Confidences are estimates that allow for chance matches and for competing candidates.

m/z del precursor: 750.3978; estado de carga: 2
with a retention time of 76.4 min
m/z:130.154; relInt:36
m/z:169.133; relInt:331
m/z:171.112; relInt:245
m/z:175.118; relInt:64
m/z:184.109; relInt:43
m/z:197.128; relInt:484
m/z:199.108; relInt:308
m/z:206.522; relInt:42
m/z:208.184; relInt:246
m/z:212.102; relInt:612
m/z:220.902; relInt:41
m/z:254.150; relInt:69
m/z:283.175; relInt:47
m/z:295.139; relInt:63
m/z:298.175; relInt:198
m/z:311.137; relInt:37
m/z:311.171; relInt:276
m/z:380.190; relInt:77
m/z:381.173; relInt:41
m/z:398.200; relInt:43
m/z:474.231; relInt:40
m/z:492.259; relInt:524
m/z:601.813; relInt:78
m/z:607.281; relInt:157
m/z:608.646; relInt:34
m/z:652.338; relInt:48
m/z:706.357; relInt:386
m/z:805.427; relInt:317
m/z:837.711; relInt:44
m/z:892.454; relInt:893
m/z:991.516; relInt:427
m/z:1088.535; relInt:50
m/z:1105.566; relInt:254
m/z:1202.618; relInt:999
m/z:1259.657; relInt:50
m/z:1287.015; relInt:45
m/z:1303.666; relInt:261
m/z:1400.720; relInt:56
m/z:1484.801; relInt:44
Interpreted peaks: y_11 at 1202.62; y_8 at 892.45; PN internal at 212.10; y_4 at 492.26; b_2 at 197.13; y_9 at 991.52; y_6 at 706.36; a_2 at 169.13; y_7 at 805.43; PT internal at 199.11; PNV internal at 311.17; y_12 at 1303.67; y_10 at 1105.57; PT-CO internal at 171.11; b_3 at 298.18; y_5 at 607.28; y_11^2+ at 601.81; y_1 at 175.12; y_13 at 1400.72; y_10-NH3 at 1088.54; y_12^2+ at 652.34; PNVS internal at 398.20; PN-CO internal at 184.11
Likeliest peptide: VPTPNVSVVDLTCR, very strong
PTMs: none; Monoisotopic mass: 1498.7814 Da; Intensity explained: 88%; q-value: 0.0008; Source protein: Glyceraldehyde-3-phosphate dehydrogenase (GAPDH, Q9N2D5); Organism: Felis catus; Order taken from the database: L11-C13

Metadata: The sample is from Felis catus. Tissue homogenized in 8 M urea, reduced (TCEP), alkylated (iodoacetamide), trypsin digested, C18 cleaned; nanoLC DDA on Q Exactive HF, mostly 4 h gradients, three replicate runs per tissue. Sample conditions: material: brain tissue; health: healthy. Digestion of the proteins employed trypsin. The spectra come from Q Exactive HF, and fragmentation was by HCD.